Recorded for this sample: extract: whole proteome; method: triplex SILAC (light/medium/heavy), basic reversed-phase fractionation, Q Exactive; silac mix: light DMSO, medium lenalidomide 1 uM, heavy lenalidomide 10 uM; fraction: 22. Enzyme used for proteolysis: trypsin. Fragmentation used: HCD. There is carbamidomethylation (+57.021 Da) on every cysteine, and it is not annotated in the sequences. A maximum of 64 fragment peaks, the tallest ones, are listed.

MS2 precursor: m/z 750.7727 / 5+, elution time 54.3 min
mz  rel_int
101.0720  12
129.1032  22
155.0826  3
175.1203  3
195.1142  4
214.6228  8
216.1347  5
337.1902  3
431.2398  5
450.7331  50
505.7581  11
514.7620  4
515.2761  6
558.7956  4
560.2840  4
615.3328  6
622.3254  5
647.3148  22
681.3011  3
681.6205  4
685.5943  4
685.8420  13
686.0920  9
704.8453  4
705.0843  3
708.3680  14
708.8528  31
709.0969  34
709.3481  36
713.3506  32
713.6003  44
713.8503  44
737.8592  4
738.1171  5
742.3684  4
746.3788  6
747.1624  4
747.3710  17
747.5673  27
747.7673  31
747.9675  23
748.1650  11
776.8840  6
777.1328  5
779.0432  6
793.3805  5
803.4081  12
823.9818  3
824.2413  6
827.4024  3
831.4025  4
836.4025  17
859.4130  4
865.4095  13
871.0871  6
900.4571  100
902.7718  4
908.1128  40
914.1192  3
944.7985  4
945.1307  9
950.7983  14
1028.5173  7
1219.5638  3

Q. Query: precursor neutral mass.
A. That works out to 3748.827 Da: (m/z − 1.00728) × 5.

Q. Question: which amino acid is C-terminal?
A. Residue: arginine (R).

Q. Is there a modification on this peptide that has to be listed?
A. None.

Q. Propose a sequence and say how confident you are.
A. RRDISSSLNSLADSNAREFEEESKQPGVSEQQR - secure, 99%

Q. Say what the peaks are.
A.
y8 900.4571
y8++ 450.7331
b24+++ 908.1128
prec-NH3^5 M+2 747.7673
prec-NH3^5 M+1 747.5673
prec-NH3^5 M+3 747.9675
y5 647.3148
prec-NH3^5 747.3710
b22+++ 836.4025
b25+++ 950.7983
b13++ 708.3680
b23+++ 865.4095
y7 803.4081
Q immonium 101.0720
y9-H2O++ 505.7581
b3++ 214.6228
y9 1028.5173
b11++ 615.3328
y20+++ 779.0432
b9++ 515.2761
y6 746.3788
b21+++ 793.3805
y3 431.2398
int(SK) 216.1347
y11++ 622.3254
b10++ 558.7956
y9++ 514.7620
y4 560.2840
y13-H2O++ 742.3684
prec-H2O^5 747.1624
int(PG) 155.0826
y1 175.1203

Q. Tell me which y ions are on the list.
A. y1, y3, y4, y5, y6, y7, y8, y9, y11 and y20.

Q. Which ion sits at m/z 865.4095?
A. At m/z 865.4095: b23+++, corresponding to the first 23 residues (RRDISSSLNSLADSNAREFEEES), charge 3+.

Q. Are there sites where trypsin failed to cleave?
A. Yes, 4: after R1, R2, R17 and K24.

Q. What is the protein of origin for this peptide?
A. Metastasis-associated protein MTA2 (MTA2, O94776), residues 48 to 80.